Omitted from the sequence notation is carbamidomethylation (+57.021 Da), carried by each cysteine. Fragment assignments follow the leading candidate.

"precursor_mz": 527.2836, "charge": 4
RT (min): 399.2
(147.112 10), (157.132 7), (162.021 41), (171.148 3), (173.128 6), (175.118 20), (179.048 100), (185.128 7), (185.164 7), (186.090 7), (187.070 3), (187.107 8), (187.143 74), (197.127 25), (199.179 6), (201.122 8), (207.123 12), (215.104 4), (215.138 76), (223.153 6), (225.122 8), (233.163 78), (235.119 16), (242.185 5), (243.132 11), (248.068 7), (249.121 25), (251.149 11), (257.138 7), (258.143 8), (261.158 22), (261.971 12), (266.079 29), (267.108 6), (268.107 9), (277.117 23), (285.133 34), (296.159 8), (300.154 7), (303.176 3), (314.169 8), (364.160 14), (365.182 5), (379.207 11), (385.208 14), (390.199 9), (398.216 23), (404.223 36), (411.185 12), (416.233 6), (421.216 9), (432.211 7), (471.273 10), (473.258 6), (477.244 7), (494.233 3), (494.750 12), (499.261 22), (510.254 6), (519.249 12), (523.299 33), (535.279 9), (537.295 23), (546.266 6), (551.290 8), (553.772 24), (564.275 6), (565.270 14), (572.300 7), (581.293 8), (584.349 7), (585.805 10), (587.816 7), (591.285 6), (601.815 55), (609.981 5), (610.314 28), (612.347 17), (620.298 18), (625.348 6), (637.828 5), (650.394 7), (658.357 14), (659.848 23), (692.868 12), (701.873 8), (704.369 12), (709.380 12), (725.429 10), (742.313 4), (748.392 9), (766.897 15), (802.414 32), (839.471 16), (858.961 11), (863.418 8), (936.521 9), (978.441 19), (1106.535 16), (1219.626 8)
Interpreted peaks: y1 (175.12), y3 (303.18), y4 (404.22), y5 (519.25), y6 (620.30), y7 (748.39), y8 (863.42), y8(2+) (432.21), y9 (978.44), y10 (1106.54), y10(2+) (553.77), y11 (1219.63), y11(2+) (610.31), y12(2+) (659.85), y13(2+) (709.38), y13(3+) (473.26), y14(2+) (766.90), y15(2+) (802.41), y15(3+) (535.28), y16(2+) (858.96), b2 (261.16), b3 (390.20), a2 (233.16), EIA-H2O internal (296.16), IAD internal (300.15), EIA internal (314.17), ADVV internal (385.21)
Match: LFEIADVVIKDDKTDTGAR
Confidence in the match: confident
Other contenders: n/a
Mods: none
Chemical formula: C92H152N24O32
Calculated monoisotopic mass: 2105.1004 Da
Precursor error: +2.3 ppm
Share of listed intensity explained: 30%
Protein: Phenylalanine--tRNA ligase beta subunit (TRIADDRAFT_50402, B3RZG9)
Observed mass: 2105.105 Da
Residues whose order the peaks leave open: L1-F2, G17-A18
Probably co-isolated: TLFHILNPHELSC/3 at m/z 527.60, with y1 (179.05), b2 (215.14), y2 (266.08), b4 (499.26), b5 (612.35), b6 (725.43), y6 (742.31), b7 (839.47), b8 (936.52)

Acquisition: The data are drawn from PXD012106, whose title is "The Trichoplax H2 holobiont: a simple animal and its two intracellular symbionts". Organism of origin: Trichoplax sp. H2. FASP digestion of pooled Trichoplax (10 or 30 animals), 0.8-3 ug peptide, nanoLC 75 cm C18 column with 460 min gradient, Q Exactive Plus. Recorded for this sample: material: whole animals. Protein digestion was performed with trypsin. Peptide fragmentation: HCD.